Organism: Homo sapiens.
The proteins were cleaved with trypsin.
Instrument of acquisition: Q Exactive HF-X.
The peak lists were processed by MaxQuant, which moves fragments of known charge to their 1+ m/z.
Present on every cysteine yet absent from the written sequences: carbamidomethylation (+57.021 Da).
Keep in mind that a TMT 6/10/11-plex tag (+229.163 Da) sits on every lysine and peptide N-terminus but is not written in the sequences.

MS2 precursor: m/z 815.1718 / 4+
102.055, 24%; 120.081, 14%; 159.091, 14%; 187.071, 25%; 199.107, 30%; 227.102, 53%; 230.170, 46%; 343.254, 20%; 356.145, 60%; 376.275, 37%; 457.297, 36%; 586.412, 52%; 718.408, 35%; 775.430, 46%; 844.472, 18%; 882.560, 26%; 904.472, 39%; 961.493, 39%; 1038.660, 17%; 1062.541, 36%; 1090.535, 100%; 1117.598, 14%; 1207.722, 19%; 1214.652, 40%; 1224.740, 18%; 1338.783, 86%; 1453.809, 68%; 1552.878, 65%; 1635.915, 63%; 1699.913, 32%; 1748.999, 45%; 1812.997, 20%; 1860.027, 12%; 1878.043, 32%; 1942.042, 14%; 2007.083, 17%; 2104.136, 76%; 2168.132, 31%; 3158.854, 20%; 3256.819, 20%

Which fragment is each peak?
imm(E)	102.055
imm(F)	120.081
imm(W)	159.091
internal GE	187.071
internal EP-28	199.107
internal EP	227.102
tag ion	230.170
b(1)	343.254
internal EPE	356.145
y(1)	376.275
b(2)	457.297
y(3)	586.412
b(4)	718.408
b(5)	775.430
y(6)	882.560
b(6)	904.472
b(7)	961.493
y(7)	1038.660
a(8)	1062.541
b(8)	1090.535
y(8)-17	1207.722
y(8)	1224.740
y(9)	1338.783
y(10)	1453.809
y(11)	1552.878
y(12)-64	1635.915
y(12)	1699.913
y(13)-64	1748.999
y(13)	1812.997
y(14)-64	1878.043
y(14)	1942.042
y(15)-64	2007.083
y(16)-64	2104.136
y(16)	2168.132

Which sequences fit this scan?
LNFNGEGEPEELM[Oxidation]VDNWRPAQPLK
Estimated probability: 99%
Alternative assignments: nothing close

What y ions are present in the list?
y1, y3, y6, y7, y8, y9, y10, y11, y12, y13, y14 and y16.